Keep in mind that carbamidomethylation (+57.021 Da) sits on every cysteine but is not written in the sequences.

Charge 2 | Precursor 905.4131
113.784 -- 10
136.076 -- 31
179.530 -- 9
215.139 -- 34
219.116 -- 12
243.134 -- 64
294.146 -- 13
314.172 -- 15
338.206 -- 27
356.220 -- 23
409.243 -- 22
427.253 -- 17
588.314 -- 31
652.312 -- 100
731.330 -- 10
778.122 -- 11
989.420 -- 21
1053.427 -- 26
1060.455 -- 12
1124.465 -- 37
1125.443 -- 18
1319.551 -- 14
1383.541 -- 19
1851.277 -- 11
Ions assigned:
294.15,y2
652.31,y5
1053.43,y9
1124.47,y10
1383.54,y12
243.13,b2
356.22,b3
427.25,b4
588.31,y5-CH4SO
338.21,b3-H2O
409.24,b4-H2O
215.14,a2
Best match: ELLAMQAGNDDPFNM(+15.99)K (prob. 90%)
Modifications: oxidation on M15
Calculated mass: 1808.8073 Da
Error: +2.4 ppm
Explained intensity: 70%
Bonds covered: 7 of 15

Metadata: Proteins were subjected to digestion with trypsin. Which instrument and fragmentation? Q Exactive and HCD.